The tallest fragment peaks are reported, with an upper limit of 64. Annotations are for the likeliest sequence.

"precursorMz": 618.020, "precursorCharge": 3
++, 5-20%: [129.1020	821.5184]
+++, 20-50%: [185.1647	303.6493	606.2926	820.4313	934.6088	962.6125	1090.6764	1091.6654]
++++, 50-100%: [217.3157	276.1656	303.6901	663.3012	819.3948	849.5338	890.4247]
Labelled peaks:
y_6: 663.3012
y_2: 276.1656
b_8: 849.5338
y_8: 819.3948
y_9: 890.4247
b_11: 1090.6764
b_9: 962.6125
y_5++: 303.6493
y_16++: 820.4313
y_5: 606.2926
a_2: 185.1647
Ranked matches:
- IVNGRVPLIAGVGTNDTR	highly likely
PTMs: none | Calculated monoisotopic mass: 1851.0326 Da | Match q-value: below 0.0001 | Source protein: 4-hydroxy-tetrahydrodipicolinate synthase (dapA, Q8DUE5) | Location: 72-89 | Species: Streptococcus mutans

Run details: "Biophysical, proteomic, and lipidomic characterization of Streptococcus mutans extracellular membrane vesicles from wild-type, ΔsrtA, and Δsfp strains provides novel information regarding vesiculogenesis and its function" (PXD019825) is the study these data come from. Biological source: Streptococcus mutans serotype C. Experimental condition: material: cytoplasmic membrane; medium: Terleckyj defined medium; genotype: wild type. Protein digestion was performed with trypsin. The instrument was Q Exactive HF.